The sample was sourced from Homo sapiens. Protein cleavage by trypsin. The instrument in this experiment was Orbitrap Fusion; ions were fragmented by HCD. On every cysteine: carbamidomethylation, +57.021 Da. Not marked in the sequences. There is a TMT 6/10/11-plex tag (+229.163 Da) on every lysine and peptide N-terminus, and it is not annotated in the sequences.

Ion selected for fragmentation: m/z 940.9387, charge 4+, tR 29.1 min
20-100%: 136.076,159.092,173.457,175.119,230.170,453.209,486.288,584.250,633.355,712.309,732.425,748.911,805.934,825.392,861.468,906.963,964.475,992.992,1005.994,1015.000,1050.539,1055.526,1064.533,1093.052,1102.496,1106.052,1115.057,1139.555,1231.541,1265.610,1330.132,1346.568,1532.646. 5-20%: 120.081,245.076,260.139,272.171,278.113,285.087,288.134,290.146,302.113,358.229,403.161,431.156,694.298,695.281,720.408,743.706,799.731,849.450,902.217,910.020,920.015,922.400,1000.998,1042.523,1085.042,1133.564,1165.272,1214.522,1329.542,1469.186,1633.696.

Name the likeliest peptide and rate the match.
QQFVEYDKNSDDTVTWDEYNIQMYDR
Reliability: 0.90

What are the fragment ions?
120.08 immonium F; 136.08 immonium Y; 159.09 immonium W; 175.12 y1; 230.17 tag ion; 245.08 internal DE; 260.14 internal TW-CO; 278.11 internal YN; 288.13 internal TW; 290.15 y2; 302.11 internal WD; 358.23 b1; 403.16 internal TWD; 431.16 internal WDE; 453.21 y3; 486.29 b2; 584.25 y4; 633.36 b3; 694.30 y5-H2O; 695.28 y5-NH3; 712.31 y5; 732.43 b4; 748.91 b8^2+; 805.93 b9^2+; 825.39 y6; 849.45 b10^2+; 861.47 b5; 906.96 b11^2+; 922.40 y7-NH3; 964.48 b12^2+; 1005.99 b13-H2O^2+; 1015.00 b13^2+; 1055.53 b14-H2O^2+; 1064.53 b14^2+; 1102.50 y8; 1106.05 b15-H2O^2+; 1115.06 b15^2+; 1139.56 b7; 1214.52 y9-NH3; 1231.54 y9; 1265.61 b17^2+; 1329.54 y10-NH3; 1330.13 b18^2+; 1346.57 y10; 1532.65 y11; 1633.70 y12